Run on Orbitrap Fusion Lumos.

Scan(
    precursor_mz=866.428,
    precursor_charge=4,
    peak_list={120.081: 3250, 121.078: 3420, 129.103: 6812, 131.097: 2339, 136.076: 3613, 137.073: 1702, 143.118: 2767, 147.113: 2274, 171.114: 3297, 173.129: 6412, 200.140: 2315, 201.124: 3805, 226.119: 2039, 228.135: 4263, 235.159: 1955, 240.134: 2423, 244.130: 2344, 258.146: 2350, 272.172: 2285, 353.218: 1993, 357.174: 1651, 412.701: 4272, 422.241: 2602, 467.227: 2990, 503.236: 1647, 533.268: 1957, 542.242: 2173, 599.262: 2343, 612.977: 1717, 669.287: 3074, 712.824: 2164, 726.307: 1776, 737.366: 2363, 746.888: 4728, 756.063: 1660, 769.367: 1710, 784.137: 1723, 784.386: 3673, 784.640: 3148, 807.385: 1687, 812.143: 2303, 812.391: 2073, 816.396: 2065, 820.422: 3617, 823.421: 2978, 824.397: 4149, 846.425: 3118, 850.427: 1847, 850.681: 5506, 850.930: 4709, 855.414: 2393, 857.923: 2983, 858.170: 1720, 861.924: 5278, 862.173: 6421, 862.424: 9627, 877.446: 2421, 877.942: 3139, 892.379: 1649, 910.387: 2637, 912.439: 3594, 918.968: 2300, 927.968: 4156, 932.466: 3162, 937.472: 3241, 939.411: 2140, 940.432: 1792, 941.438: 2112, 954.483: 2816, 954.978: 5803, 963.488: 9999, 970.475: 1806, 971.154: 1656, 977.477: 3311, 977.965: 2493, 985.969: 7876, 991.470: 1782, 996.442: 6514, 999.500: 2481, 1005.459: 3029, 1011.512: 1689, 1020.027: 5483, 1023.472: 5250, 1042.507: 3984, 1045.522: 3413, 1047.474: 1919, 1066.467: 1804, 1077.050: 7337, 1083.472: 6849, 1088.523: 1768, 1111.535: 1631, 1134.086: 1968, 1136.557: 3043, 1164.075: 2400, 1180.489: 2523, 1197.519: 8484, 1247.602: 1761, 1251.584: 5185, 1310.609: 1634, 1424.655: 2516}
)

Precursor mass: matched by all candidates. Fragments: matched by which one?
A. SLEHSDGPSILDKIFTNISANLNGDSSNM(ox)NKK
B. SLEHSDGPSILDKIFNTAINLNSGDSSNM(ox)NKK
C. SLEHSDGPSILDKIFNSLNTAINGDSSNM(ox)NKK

B. b and y ions that find a matching peak: 24 for A, 37 for B and 25 for C.

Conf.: very strong, 99%
Annotation:
147.113 y1
737.366 y6
824.397 y7
412.701 y7++
939.411 y8
996.442 y9
1083.472 y10
542.242 y10++
1197.519 y11
599.262 y11++
1310.609 y12
1424.655 y13
712.824 y13++
769.367 y14++
855.414 y16++
912.439 y17++
985.969 y18++
1042.507 y19++
1164.075 y21++
970.475 y27+++
999.500 y28+++
784.137 y29++++
816.396 y30++++
201.124 b2
467.227 b4
669.287 b6
726.307 b7
910.387 b9
1023.472 b10
1136.557 b11
1251.584 b12
746.888 b14++
820.422 b15++
877.446 b16++
927.968 b17++
963.488 b18++
1020.027 b19++
1077.050 b20++
756.063 b21+++
129.103 y1-H2O
1066.467 y10-NH3
1180.489 y11-NH3
823.421 y16-CH4SO++
892.379 b9-H2O
1005.459 b10-H2O
503.236 b10-H2O++
918.968 b17-H2O++
954.483 b18-H2O++
954.978 b18-NH3++
1011.512 b19-NH3++
173.129 a2
850.427 p-CH4SO++++
861.924 p-H2O++++
862.173 p-NH3++++
200.140 internal IN-CO
228.135 internal IN
244.130 internal DK
120.081 immonium F
784.386 y29++++ M+1
784.640 y29++++ M+2
850.681 p-CH4SO++++ M+1
850.930 p-CH4SO++++ M+2
862.424 p-NH3++++ M+1
877.942 b16++ M+1